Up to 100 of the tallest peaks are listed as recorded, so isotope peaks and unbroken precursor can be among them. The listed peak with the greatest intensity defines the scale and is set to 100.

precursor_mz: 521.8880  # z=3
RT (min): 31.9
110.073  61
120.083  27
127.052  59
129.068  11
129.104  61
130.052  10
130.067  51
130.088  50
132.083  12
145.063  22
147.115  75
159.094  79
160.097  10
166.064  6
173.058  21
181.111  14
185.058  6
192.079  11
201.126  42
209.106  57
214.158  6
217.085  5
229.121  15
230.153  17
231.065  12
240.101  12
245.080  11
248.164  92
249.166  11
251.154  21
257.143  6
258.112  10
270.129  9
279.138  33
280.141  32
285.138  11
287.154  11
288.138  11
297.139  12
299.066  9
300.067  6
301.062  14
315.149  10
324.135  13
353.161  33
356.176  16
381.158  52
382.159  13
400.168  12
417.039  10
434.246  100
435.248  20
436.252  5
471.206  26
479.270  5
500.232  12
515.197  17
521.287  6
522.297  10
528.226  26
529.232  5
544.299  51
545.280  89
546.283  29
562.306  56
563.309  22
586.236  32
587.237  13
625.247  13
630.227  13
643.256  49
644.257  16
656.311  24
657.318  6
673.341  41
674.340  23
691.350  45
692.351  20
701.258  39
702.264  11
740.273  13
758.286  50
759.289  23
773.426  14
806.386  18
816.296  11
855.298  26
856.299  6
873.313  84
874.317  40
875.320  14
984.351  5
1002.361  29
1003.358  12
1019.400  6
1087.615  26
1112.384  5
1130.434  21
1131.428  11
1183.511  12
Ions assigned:
110.073  imm(H)
120.083  imm(F)
129.104  y1-H2O+
130.088  y1-NH3+
145.063  a2+
147.115  y1+
159.094  imm(W)
160.097  imm(W) iso1
173.058  b2+
181.111  internal AH-CO
209.106  internal AH
217.085  internal DE-CO
230.153  y2-H2O+
231.065  internal DD
240.101  internal EQ-H2O
245.080  internal DE
248.164  y2+
249.166  y2+ iso1
257.143  internal HF-CO
258.112  internal EQ
270.129  internal WT-H2O
285.138  internal HF
287.154  internal QW-CO
288.138  internal WT
315.149  internal QW
324.135  internal DAH
353.161  a4+
356.176  internal AHF
381.158  b4+
382.159  b4+ iso1
400.168  internal HFD
434.246  y3+
435.248  y3+ iso1
436.252  y3+ iso2
471.206  internal DAHF
500.232  a5+
515.197  internal HFDD
528.226  b5+
529.232  b5+ iso1
544.299  y4-H2O+
545.280  y4-NH3+
546.283  y4-NH3+ iso1
562.306  y4+
563.309  y4+ iso1
625.247  b6-H2O+
643.256  b6+
644.257  b6+ iso1
673.341  y5-H2O+
674.340  y5-H2O+ iso1
691.350  y5+
692.351  y5+ iso1
740.273  b7-H2O+
758.286  b7+
759.289  b7+ iso1
806.386  y6+
855.298  b8-H2O+
856.299  b8-H2O+ iso1
873.313  b8+
874.317  b8+ iso1
875.320  b8+ iso2
984.351  b9-H2O+
1002.361  b9+
1003.358  b9+ iso1
1019.400  y8-NH3+
1183.511  y9+
Putative peptide: GDAHFDDDEQWTK - 99%
Monoisotopic mass: 1562.6274 Da | Explained intensity: 75% | Bond coverage: 10 of 12 | Residues whose order the peaks leave open: G1-D2, A3-H4

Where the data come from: Derived from Homo sapiens. The experiment used HCD for fragmentation.